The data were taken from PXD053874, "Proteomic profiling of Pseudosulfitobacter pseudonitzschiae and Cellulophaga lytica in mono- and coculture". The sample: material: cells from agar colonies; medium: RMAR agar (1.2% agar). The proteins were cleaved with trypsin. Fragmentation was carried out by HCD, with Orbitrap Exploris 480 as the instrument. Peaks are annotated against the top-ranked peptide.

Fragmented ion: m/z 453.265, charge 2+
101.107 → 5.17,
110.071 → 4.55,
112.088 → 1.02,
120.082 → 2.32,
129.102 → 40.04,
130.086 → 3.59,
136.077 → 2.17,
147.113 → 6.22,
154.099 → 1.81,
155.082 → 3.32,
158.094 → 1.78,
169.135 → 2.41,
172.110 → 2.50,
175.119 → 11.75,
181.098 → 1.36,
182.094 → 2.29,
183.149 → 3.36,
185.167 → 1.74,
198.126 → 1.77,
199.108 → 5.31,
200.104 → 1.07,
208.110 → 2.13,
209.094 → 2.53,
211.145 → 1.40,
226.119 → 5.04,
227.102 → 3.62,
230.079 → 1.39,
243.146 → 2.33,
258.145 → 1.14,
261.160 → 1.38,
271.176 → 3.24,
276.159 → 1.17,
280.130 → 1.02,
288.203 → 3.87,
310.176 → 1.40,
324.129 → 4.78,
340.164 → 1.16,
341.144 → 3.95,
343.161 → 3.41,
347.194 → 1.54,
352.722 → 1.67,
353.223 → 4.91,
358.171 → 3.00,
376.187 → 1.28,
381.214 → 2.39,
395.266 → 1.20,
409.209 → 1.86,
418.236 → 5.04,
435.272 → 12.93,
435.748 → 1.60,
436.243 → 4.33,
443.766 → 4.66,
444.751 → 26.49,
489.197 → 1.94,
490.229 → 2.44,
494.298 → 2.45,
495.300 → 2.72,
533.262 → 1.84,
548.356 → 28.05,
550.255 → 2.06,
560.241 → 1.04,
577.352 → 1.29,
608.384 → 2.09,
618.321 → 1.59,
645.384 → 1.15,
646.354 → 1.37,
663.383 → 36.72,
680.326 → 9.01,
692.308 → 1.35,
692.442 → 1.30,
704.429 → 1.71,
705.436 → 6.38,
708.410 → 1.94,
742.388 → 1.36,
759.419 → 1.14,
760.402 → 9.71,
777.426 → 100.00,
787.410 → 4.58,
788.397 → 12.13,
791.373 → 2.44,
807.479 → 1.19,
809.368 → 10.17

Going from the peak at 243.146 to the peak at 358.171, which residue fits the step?
Taking the difference yields 115.025, in agreement with aspartate (D), residue mass 115.027.

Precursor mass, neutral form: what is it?
M = (m/z − 1.00728) × 2 = 904.515 Da.

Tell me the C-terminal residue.
R = arginine.

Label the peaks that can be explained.
  175.119 y1
  288.203 y2
  435.272 y3
  548.356 y4
  663.383 y5
  777.426 y6
  243.146 b2
  358.171 b3
  618.321 b5
  158.094 y1-NH3
  271.176 y2-NH3
  646.354 y5-NH3
  759.419 y6-H2O
  760.402 y6-NH3
  226.119 b2-NH3
  340.164 b3-H2O
  341.144 b3-NH3
  101.107 a1
  444.751 p-NH3²⁺
  230.079 ND internal
  261.160 LF internal
  343.161 NDL internal
  376.187 DLF internal
  490.229 NDLF internal
  112.088 imm. R-NH3
  120.082 imm. F

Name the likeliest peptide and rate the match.
1) KNDLFLR, probability 0.99

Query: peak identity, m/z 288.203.
m/z 288.203 is identified as y2, representing the last 2 residues (LR), charge 1+.

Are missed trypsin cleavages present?
1 (after K1).

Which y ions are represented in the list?
y1, y2, y3, y4, y5 and y6.